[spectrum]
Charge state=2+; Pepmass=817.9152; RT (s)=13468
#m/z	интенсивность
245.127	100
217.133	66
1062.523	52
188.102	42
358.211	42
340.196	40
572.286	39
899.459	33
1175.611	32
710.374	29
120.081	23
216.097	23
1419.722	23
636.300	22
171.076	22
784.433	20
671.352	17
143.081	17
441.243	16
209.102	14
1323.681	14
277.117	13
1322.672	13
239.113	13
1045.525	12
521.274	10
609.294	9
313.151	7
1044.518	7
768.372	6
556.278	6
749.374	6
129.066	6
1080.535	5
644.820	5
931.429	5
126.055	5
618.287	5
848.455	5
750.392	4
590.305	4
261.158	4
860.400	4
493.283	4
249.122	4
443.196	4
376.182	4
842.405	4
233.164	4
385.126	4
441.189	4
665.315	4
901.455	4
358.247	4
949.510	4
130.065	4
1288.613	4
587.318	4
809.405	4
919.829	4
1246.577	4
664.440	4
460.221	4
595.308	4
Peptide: NTPFLYDLVMTHAL
How sure: high
Modified residues: none
Chemical formula: C76H115N17O21S
Theoretical neutral mass: 1633.8174 Da
Explained intensity: 80%
Bond coverage: 10 of 13
Peak assignments:
340.196 y_3
441.243 y_4
572.286 y_5
671.352 y_6
784.433 y_7
899.459 y_8
1062.523 y_9
1175.611 y_10
1322.672 y_11
1419.722 y_12
710.374 y_12(2+)
216.097 b_2
313.151 b_3
460.221 b_4
1044.518 y_9-H2O
443.196 b_4-NH3
556.278 b_5-NH3
1045.525 b_9-H2O
188.102 a_2
809.405 prec-NH3(2+)
209.102 int. HA
217.133 int. PF-CO
233.164 int. FL-CO
239.113 int. TH
245.127 int. PF
261.158 int. FL
358.211 int. PFL
441.189 int. MTHA
521.274 int. PFLY
636.300 int. PFLYD
120.081 F immonium
1323.681 y_11 M+1

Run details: The analysed material came from Homo sapiens. The sample: strain: K562; treatment: none (nuclear proteome); extract: nuclear extract, FASP digest; method: label-free, UPS2 spike-in. Fragmentation method: HCD.